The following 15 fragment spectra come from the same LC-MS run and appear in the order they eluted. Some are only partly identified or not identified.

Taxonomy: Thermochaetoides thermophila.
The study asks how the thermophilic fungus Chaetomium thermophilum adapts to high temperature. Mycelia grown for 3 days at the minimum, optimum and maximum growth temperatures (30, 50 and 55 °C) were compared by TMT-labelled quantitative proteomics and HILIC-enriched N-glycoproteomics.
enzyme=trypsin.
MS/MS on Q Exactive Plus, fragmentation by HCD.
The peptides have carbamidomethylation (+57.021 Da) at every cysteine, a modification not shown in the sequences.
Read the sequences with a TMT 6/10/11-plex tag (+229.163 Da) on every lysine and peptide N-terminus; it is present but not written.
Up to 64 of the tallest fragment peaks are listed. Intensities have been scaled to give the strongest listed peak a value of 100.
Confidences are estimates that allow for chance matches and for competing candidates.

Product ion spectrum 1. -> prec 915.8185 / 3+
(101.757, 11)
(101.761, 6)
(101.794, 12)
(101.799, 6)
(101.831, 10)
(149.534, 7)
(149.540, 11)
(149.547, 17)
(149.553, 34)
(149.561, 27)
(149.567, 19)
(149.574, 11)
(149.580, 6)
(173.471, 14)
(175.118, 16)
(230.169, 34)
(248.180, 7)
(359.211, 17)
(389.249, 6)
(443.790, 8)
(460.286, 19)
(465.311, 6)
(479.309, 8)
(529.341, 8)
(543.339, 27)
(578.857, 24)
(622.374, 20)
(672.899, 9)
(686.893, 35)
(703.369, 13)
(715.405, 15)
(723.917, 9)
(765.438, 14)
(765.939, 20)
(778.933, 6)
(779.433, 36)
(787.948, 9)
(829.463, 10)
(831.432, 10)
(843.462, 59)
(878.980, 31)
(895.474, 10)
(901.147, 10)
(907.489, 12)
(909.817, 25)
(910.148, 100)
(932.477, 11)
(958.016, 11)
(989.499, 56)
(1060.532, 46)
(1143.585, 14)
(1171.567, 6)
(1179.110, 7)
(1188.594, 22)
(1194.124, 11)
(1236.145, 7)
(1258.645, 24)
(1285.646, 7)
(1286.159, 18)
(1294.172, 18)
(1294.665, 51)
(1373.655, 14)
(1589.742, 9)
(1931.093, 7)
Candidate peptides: no peptide assigned
Measured neutral mass: 2744.434 Da

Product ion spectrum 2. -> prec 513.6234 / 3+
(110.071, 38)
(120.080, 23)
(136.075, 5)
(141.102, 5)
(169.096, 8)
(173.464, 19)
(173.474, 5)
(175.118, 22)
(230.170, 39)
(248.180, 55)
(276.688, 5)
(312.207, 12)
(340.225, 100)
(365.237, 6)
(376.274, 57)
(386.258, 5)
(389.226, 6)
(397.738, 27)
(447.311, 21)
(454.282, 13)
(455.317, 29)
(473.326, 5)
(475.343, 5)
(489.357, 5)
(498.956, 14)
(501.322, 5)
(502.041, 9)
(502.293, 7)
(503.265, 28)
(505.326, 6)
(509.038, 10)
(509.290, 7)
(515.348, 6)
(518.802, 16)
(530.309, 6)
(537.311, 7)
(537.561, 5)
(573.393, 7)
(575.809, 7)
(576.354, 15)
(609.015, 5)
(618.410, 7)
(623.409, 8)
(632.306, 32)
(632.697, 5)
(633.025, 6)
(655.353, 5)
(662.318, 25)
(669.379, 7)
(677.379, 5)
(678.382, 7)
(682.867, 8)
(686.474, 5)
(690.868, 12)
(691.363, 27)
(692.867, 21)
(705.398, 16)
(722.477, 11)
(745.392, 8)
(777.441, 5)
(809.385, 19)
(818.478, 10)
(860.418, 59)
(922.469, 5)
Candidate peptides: {"ASDEIN(+0.98)FKR": 0.95}
Precursor error: -1.4 ppm; Measured neutral mass: 1537.848 Da
Ions assigned:
175.118	y1
340.225	y3^2+
397.738	y4^2+
454.282	y5^2+
518.802	y6^2+
503.265	b3
632.306	b4
745.392	b5
860.418	b6
515.348	y2-17
777.441	y4-17
389.226	y4-17^2+
120.080	F immonium
230.170	intact tag

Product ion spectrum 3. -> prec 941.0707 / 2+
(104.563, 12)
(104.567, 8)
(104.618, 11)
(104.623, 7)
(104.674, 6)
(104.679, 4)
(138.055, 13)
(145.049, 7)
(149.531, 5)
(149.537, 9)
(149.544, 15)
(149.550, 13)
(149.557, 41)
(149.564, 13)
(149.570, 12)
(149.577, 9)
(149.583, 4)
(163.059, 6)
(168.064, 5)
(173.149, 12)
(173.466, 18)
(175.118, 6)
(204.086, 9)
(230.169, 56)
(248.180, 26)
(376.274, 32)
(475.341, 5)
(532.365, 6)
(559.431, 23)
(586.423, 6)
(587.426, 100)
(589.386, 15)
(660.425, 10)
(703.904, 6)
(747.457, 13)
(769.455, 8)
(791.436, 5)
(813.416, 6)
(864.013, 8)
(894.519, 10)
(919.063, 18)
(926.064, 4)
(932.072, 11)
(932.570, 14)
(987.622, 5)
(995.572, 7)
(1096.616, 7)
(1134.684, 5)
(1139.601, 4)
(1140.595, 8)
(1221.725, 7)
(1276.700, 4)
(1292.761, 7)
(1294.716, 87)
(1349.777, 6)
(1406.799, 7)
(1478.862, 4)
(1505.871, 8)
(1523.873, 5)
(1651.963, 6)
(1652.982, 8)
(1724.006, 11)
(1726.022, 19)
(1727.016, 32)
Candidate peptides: {"KPTTTFSAGGVK": 0.99}
Precursor error: -3.8 ppm; Measured neutral mass: 1880.127 Da; Specificity: one end was not made by the enzyme
Ions assigned:
376.274	y1
475.341	y2
532.365	y3
589.386	y4
660.425	y5
747.457	y6
894.519	y7
995.572	y8
1096.616	y9
1294.716	y11
587.426	b1
987.622	b5
1134.684	b6
1221.725	b7
1292.761	b8
1349.777	b9
1406.799	b10
703.904	b10^2+
1505.871	b11
1276.700	y11-18
559.431	a1
932.072	precursor-18^2+
230.169	intact tag
932.570	precursor-18^2+ isotope

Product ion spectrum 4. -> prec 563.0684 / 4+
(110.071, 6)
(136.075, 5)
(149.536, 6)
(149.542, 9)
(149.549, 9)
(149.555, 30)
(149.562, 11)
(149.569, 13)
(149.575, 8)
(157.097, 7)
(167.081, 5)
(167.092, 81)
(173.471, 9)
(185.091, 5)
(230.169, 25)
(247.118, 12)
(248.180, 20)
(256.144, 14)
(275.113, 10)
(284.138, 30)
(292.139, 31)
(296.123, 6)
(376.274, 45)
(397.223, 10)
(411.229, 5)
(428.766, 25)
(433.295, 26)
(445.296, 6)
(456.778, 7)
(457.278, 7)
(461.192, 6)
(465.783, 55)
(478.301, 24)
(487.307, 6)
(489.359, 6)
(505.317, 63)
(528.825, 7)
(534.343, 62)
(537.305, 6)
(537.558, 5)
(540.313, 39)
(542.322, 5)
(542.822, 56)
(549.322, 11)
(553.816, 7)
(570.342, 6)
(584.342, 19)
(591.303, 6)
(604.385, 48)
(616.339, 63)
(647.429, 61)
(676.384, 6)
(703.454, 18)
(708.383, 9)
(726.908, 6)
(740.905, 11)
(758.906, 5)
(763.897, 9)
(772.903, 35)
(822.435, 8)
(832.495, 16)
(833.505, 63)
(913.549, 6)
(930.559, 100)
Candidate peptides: {"GKPDVEM(+15.99)PSEVVEK picked at isotope +2": 0.99}
Measured neutral mass: 2248.244 Da (M+2 peak)
Ions assigned:
376.274	y1
505.317	y2
604.385	y3
703.454	y4
832.495	y5
428.766	b4^2+
478.301	b5^2+
542.822	b6^2+
616.339	b7^2+
708.383	b9^2+
772.903	b10^2+
822.435	b11^2+
487.307	y2-18
763.897	b10-18^2+
570.342	internal KPD
230.169	intact tag
833.505	y5 isotope

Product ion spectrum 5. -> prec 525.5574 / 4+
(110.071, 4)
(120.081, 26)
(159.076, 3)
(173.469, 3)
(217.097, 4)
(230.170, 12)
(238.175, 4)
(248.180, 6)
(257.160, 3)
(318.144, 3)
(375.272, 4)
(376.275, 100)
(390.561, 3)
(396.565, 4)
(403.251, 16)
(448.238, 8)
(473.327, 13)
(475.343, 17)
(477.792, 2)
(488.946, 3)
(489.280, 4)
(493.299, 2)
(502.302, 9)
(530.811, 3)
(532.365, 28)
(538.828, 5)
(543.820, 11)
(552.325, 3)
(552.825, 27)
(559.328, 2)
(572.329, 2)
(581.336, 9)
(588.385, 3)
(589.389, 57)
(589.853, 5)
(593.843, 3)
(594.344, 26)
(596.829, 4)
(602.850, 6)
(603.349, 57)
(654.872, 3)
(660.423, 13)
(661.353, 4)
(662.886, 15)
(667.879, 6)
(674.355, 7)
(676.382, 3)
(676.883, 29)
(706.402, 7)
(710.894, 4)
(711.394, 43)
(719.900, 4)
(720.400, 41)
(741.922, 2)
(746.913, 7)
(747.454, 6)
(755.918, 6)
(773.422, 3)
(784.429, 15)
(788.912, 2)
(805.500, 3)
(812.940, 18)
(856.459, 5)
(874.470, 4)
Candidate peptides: {"W(+31.99)KPTTTFSAGGVK": 0.90}
Precursor error: -1.3 ppm; Measured neutral mass: 2098.200 Da
Ions assigned:
376.275	y1
475.343	y2
238.175	y2^2+
532.365	y3
589.389	y4
660.423	y5
747.454	y6
448.238	b1
805.500	b2
403.251	b2^2+
502.302	b4^2+
552.825	b5^2+
603.349	b6^2+
676.883	b7^2+
720.400	b8^2+
755.918	b9^2+
784.429	b10^2+
812.940	b11^2+
489.280	y8-18^2+
493.299	b4-18^2+
543.820	b5-18^2+
594.344	b6-18^2+
667.879	b7-18^2+
711.394	b8-18^2+
746.913	b9-18^2+
159.076	internal SA
120.081	F immonium
230.170	intact tag

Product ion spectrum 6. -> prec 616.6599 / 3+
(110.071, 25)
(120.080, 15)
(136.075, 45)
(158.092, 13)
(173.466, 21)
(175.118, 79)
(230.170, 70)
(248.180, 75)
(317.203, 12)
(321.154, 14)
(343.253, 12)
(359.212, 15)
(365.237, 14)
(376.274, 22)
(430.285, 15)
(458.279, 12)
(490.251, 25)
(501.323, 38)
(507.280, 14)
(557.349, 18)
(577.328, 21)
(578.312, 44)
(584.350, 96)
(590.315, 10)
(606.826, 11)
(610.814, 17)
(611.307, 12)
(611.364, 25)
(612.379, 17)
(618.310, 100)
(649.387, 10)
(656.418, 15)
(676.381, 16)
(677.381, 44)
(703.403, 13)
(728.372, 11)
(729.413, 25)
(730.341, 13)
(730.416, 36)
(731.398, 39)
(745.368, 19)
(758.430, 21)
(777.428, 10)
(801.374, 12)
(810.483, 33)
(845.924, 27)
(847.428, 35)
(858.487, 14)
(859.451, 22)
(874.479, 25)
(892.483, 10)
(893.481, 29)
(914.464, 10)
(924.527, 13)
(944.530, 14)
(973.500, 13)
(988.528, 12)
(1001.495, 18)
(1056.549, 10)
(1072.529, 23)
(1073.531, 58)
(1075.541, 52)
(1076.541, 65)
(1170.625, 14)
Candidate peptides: {"EMQIQNPTAVM(+15.99)IAR picked at isotope +1": 0.99}
Measured neutral mass: 1846.958 Da (M+1 peak)
Ions assigned:
175.118	y1
676.381	y6
777.428	y7
874.479	y8
988.528	y9
359.212	b1
490.251	b2
618.310	b3
731.398	b4
859.451	b5
973.500	b6
158.092	y1-17
612.379	y6-64
810.483	y8-64
924.527	y9-64
606.826	y11-17^2+
590.315	a3
703.403	a4
230.170	intact tag
677.381	y6 isotope

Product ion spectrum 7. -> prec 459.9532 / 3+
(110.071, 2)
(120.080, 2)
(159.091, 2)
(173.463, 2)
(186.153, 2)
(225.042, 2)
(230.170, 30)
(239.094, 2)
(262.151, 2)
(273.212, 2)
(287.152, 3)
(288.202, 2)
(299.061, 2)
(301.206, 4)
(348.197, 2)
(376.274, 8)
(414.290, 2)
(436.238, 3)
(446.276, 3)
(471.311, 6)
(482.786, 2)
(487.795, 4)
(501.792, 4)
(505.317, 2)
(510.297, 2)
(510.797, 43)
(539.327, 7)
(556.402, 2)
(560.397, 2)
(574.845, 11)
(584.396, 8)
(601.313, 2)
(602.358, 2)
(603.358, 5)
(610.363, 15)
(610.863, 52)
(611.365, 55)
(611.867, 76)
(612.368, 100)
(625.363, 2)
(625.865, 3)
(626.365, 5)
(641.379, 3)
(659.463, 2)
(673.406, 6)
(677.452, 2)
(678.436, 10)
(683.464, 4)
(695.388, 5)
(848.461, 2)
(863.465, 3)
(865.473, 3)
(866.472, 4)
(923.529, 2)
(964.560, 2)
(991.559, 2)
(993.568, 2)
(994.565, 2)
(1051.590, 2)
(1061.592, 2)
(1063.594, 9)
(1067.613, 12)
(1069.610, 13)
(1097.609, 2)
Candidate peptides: {"ALGIVPAEK and a sodium ion in place of a proton (+21.982 Da), position not fixed by the fragments": 0.40}
Measured neutral mass: 1376.838 Da
Ions assigned:
376.274	y1
695.388	y4
348.197	y4^2+
964.560	y7
482.786	y7^2+
539.327	y8^2+
301.206	b1
414.290	b2
471.311	b3
584.396	b4
683.464	b5
273.212	a1
556.402	a4
230.170	intact tag

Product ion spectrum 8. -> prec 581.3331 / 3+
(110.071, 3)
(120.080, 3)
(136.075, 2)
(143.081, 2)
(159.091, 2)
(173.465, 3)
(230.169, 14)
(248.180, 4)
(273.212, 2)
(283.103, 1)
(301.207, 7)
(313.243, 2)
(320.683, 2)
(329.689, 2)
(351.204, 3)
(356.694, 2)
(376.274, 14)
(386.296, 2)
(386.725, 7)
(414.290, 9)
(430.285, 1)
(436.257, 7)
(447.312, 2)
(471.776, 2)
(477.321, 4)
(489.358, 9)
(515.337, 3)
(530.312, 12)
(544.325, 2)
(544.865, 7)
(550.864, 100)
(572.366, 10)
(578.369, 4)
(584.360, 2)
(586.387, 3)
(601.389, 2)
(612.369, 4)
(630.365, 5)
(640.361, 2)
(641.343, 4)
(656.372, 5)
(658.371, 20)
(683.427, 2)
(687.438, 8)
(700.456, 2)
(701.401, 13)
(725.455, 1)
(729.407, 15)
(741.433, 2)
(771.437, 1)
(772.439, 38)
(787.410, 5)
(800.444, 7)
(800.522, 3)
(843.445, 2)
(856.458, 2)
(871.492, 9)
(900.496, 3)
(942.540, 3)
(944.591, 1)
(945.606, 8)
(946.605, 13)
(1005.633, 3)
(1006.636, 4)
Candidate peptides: {"ATLDAAVAAAQN(-17.03)GK": 0.40, "ATLDAAVAAAQ(-17.03)NGK": 0.30}
Too few site-determining ions to place the modification firmly.
Measured neutral mass: 1740.977 Da
Ions assigned (top candidate):
376.274	y1
530.312	y3
658.371	y4
329.689	y4^2+
729.407	y5
800.444	y6
301.207	b1
515.337	b3
630.365	b4
701.401	b5
772.439	b6
942.540	b8
640.361	y4-18
641.343	y4-17
356.694	y5-17^2+
273.212	a1
871.492	precursor^2+
283.103	internal QN(-17.03)G
230.169	intact tag

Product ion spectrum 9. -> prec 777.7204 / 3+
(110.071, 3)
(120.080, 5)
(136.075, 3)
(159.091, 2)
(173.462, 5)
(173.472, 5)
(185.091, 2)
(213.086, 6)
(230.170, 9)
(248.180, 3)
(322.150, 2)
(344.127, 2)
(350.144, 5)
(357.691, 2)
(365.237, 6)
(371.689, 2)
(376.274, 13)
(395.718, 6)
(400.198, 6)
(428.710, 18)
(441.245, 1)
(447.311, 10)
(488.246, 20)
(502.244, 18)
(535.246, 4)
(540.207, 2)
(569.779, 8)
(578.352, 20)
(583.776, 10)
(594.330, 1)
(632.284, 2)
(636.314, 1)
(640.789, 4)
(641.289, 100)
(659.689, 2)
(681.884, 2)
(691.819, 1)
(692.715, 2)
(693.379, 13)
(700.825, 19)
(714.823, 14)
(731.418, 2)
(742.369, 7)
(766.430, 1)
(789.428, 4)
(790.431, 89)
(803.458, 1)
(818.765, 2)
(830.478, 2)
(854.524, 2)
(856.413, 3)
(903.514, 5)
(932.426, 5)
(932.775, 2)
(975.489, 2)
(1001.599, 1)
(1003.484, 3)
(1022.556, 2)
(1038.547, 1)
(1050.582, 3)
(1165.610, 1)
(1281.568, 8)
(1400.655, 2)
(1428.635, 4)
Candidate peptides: {"Q(-17.03)THYGGFYDFIPDMAK": 0.70}
Measured neutral mass: 2330.139 Da
Ions assigned:
376.274	y1
447.311	y2
578.352	y3
693.379	y4
790.431	y5
395.718	y5^2+
903.514	y6
1050.582	y7
1165.610	y8
742.369	b4
371.689	b4^2+
400.198	b5^2+
856.413	b6
428.710	b6^2+
1003.484	b7
502.244	b7^2+
583.776	b8^2+
1281.568	b9
641.289	b9^2+
1428.635	b10
714.823	b10^2+
632.284	b9-18^2+
975.489	a7
185.091	internal PD-28
213.086	internal PD
344.127	internal PDM
110.071	H immonium
120.080	F immonium
136.075	Y immonium
230.170	intact tag

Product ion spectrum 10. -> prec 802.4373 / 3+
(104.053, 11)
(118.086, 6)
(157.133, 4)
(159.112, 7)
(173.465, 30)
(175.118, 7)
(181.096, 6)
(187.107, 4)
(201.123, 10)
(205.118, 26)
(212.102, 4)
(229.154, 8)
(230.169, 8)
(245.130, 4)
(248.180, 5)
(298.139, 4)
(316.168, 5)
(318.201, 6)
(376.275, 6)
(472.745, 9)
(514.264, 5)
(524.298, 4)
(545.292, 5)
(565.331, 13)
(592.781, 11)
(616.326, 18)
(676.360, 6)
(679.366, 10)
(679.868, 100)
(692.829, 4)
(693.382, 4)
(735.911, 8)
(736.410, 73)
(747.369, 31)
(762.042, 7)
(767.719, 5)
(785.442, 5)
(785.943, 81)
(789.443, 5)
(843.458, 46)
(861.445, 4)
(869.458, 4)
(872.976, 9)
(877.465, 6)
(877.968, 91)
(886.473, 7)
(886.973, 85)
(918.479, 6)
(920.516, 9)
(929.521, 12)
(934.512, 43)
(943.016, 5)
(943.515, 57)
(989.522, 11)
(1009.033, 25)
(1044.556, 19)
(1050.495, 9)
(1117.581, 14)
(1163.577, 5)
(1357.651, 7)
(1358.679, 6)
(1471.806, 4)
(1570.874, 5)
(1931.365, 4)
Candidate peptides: {"ALKENDNDIVN(+0.98)SIMALSV": 0.99}
Precursor error: -1.0 ppm; Measured neutral mass: 2404.290 Da
Ions assigned:
118.086	y1
205.118	y2
318.201	y3
565.331	b6^2+
679.868	b8^2+
1471.806	b9
736.410	b9^2+
1570.874	b10
785.943	b10^2+
843.458	b11^2+
886.973	b12^2+
943.515	b13^2+
1009.033	b14^2+
1044.556	b15^2+
187.107	y2-18
877.968	b12-18^2+
934.512	b13-18^2+
201.123	internal SI
245.130	internal IM
316.168	internal IMA
104.053	M immonium
230.169	intact tag

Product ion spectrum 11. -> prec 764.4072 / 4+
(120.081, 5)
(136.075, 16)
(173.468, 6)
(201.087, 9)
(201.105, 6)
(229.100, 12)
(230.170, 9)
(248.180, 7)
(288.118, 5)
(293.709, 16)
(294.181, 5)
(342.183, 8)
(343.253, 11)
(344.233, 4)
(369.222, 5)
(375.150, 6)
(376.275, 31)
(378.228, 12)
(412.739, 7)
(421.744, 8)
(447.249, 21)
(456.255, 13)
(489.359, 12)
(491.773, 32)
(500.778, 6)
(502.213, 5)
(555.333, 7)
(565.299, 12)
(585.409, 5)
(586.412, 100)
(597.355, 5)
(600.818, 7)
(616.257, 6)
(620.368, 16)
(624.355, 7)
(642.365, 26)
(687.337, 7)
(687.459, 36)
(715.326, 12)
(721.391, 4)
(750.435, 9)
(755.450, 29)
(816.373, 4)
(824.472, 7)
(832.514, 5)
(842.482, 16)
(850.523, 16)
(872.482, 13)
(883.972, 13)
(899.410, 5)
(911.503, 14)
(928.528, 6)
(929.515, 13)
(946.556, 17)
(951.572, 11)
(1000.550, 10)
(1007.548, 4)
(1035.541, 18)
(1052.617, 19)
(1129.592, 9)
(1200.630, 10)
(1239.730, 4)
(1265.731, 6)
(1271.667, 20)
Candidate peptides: {"IPDSISSAEAAPM(+15.99)LCGGVTTYTPLK picked at isotope +1": 0.90}
Measured neutral mass: 3053.600 Da (M+1 peak)
Ions assigned:
376.275	y1
489.359	y2
586.412	y3
293.709	y3^2+
687.459	y4
344.233	y4^2+
850.523	y5
951.572	y6
1052.617	y7
1265.731	y10
343.253	b1
555.333	b3
642.365	b4
755.450	b5
842.482	b6
929.515	b7
1000.550	b8
1129.592	b9
1200.630	b10
1271.667	b11
832.514	y5-18
624.355	b4-18
824.472	b6-18
911.503	b7-18
201.087	internal AE
288.118	internal SAE
375.150	internal SSAE
136.075	Y immonium
230.170	intact tag

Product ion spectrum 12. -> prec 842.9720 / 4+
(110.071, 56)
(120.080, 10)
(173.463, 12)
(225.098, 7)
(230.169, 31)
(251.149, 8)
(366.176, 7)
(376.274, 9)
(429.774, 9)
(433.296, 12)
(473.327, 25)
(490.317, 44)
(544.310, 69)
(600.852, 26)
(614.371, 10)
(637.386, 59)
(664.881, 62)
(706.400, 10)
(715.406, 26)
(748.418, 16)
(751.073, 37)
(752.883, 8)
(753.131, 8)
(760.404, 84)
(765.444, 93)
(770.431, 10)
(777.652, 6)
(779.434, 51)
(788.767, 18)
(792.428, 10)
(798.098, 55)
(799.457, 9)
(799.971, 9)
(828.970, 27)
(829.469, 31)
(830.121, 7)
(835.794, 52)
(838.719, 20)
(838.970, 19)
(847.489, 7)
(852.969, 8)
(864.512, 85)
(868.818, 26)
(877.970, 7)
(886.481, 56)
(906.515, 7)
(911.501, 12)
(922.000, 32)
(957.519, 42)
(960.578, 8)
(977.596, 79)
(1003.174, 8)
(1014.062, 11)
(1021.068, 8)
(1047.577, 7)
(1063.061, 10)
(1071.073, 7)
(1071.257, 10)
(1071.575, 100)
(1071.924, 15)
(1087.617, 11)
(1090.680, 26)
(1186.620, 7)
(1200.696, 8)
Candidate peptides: no peptide assigned
Measured neutral mass: 3367.859 Da

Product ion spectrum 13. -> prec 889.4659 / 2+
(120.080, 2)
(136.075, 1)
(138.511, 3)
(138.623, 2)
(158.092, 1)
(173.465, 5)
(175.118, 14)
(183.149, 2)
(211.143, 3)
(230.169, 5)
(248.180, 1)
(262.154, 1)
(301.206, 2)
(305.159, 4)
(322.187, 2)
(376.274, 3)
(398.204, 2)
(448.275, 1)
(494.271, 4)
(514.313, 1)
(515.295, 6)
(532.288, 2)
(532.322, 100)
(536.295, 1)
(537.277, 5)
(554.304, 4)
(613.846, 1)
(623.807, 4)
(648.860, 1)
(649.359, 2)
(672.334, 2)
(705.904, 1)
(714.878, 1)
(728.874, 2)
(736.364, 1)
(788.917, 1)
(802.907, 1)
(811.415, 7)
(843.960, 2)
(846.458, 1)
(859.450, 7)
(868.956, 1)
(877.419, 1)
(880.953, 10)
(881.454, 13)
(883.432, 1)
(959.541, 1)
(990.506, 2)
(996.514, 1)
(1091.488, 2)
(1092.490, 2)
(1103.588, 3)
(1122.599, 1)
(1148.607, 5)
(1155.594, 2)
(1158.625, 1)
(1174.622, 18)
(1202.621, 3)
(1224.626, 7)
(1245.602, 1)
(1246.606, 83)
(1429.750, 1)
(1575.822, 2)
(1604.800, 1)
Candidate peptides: {"AFCQFILDPIFR with a sodium ion in place of a proton (+21.982 Da) (unlocalised)": 0.90}
Measured neutral mass: 1776.917 Da
Ions assigned:
175.118	y1
322.187	y2
532.322	y4
301.206	b1
448.275	b2
736.364	b4
883.432	b5
996.514	b6
1246.606	b8
158.092	y1-17
305.159	y2-17
514.313	y4-18
515.295	y4-17
880.953	precursor-17^2+
183.149	internal PI-28
211.143	internal PI
120.080	F immonium
230.169	intact tag
881.454	precursor-17^2+ isotope

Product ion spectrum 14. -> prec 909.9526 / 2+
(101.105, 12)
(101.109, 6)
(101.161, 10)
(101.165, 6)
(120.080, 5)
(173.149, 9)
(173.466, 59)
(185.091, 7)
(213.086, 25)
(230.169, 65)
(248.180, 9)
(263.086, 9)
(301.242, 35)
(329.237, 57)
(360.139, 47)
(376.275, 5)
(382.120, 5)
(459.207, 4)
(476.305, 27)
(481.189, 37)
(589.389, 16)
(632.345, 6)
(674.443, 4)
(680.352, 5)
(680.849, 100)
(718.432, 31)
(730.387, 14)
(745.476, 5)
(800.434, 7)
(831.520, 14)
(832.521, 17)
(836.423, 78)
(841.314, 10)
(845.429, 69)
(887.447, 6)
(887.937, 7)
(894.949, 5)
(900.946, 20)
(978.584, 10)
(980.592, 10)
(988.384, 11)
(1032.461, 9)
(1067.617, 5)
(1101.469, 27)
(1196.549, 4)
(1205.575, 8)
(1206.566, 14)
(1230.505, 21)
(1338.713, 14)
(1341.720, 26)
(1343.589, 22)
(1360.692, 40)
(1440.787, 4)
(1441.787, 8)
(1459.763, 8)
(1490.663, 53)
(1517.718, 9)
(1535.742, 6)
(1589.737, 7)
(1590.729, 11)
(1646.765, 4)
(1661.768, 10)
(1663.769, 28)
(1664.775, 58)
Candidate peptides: {"VFLELFSTGDVPDE plus a sodium ion in place of a proton (+21.982 Da), site not determined": 0.90}
Measured neutral mass: 1817.891 Da
Ions assigned:
263.086	y2
360.139	y3
459.207	y4
841.314	y8
988.384	y9
1101.469	y10
1230.505	y11
1343.589	y12
1490.663	y13
329.237	b1
476.305	b2
589.389	b3
718.432	b4
831.520	b5
978.584	b6
1360.692	b10
1459.763	b11
301.242	a1
900.946	precursor-18^2+
120.080	F immonium
230.169	intact tag

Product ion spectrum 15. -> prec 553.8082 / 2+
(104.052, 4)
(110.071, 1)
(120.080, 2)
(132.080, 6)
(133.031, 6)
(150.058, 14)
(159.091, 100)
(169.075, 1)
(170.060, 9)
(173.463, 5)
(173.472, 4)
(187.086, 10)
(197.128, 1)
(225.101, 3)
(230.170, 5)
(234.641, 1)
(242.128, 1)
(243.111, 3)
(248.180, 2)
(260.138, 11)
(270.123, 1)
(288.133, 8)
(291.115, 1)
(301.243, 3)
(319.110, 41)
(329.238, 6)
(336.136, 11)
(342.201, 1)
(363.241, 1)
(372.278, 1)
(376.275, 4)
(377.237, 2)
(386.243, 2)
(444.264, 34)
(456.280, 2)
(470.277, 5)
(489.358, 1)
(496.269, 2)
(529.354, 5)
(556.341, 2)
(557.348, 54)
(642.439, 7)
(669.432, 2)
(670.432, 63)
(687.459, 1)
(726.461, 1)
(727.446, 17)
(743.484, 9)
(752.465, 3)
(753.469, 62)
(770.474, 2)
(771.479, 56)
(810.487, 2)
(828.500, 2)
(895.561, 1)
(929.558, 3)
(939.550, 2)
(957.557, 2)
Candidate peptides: {"VDLLTWM": 0.99}
Precursor error: -2.4 ppm; Measured neutral mass: 1105.602 Da; Specificity: one end was not made by the enzyme
Ions assigned:
150.058	y1
336.136	y2
329.238	b1
444.264	b2
557.348	b3
670.432	b4
771.479	b5
957.557	b6
753.469	b5-18
939.550	b6-18
301.243	a1
529.354	a3
642.439	a4
743.484	a5
929.558	a6
260.138	internal TW-28
270.123	internal TW-18
288.133	internal TW
342.201	internal DLL
104.052	M immonium
159.091	W immonium
230.170	intact tag